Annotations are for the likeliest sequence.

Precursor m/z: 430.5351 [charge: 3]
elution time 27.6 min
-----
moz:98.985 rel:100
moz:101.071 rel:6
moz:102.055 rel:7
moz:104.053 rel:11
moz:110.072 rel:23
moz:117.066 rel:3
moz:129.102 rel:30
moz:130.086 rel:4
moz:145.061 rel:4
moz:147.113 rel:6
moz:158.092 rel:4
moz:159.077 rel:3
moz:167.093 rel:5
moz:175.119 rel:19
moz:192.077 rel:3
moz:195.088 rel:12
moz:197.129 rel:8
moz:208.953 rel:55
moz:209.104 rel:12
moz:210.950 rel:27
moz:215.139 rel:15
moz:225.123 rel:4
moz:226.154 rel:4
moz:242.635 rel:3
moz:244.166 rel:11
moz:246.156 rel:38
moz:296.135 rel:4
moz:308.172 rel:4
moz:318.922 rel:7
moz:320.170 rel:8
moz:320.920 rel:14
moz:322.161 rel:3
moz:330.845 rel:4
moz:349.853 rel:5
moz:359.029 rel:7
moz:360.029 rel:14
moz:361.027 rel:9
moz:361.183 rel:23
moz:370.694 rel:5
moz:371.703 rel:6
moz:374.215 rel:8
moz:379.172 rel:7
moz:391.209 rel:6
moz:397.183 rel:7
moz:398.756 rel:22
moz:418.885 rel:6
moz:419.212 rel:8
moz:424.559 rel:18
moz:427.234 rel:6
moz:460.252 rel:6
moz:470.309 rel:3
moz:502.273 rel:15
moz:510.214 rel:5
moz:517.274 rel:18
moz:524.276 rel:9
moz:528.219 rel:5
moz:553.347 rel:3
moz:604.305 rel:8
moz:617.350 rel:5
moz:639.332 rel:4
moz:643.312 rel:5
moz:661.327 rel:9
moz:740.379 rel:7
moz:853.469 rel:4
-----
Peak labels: 175.119 is y1 +R; 246.156 is y2 +A; 361.183 is y3 +D; 460.252 is y4 +V; 517.274 is y5 +G; 604.305 is y6 +S; 661.327 is y7 +G; 209.104 is b2 +AH; 296.135 is b3 +S; 397.183 is b4 +T; 528.219 is b5 +M; 158.092 is y1-NH3; 643.312 is y7-H2O; 322.161 is y7-H2O++; 379.172 is b4-H2O; 510.214 is b5-H2O; 104.053 is Imm-M; 110.072 is Imm-H
Peptide matches:
* AHSTMTGSGVDAR: 99%
PTMs: none
Molecular formula: C50H84N18O20S
Calculated mass: 1288.5830 Da
Share of listed intensity explained: 29%
Bond coverage: 11 of 12
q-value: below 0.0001
From protein: Autophagy-related protein 9A (ATG9A, Q7Z3C6)
Location: 668-680
Probably mixed in: ELGHLTHQQAR, 3+, precursor 430.56. Ions: 374.215 is y3; 502.273 is y4; 639.332 is y5; 740.379 is y6; 853.469 is y7

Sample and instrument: Organisms in this study: Homo sapiens and Mus musculus. Protein digestion was performed with trypsin. Instrument | Q Exactive.